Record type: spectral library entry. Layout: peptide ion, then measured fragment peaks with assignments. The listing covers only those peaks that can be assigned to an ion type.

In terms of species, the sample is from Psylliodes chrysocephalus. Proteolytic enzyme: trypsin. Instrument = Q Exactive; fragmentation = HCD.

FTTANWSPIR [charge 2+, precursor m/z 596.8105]
86.097 86 = imm(L/I)
120.081 100 = imm(F)
145.097 14 = internal TA-28
159.092 23 = imm(W)
173.092 13 = internal TA
175.119 32 = y1
221.129 69 = a2
231.113 31 = b2-18
249.123 35 = b2
288.202 13 = y2
332.161 34 = b3-18
385.256 34 = y3
463.745 14 = y8-18^2
472.288 66 = y4
658.365 51 = y5
772.413 65 = y6
843.446 45 = y7
944.496 74 = y8
1045.545 13 = y9
Confidence: 99%

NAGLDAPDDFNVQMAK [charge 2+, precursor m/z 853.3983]
120.081 8 = imm(F)
129.102 15 = y1-18
147.113 14 = y1
158.092 16 = a2
186.087 74 = b2
218.149 10 = y2
243.109 61 = b3
286.140 17 = internal GLD
300.155 17 = internal LDA
328.200 8 = a4
349.189 11 = y3
356.192 9 = b4
357.176 11 = internal AGLD
471.219 11 = b5
477.250 21 = y4
525.229 12 = b6-17
542.264 8 = b6
576.319 8 = y5
582.770 19 = y10^2
690.362 10 = y6
837.426 9 = y7
1067.487 8 = y9
1164.536 100 = y10
1235.573 25 = y11
1350.594 35 = y12
Confidence: 99%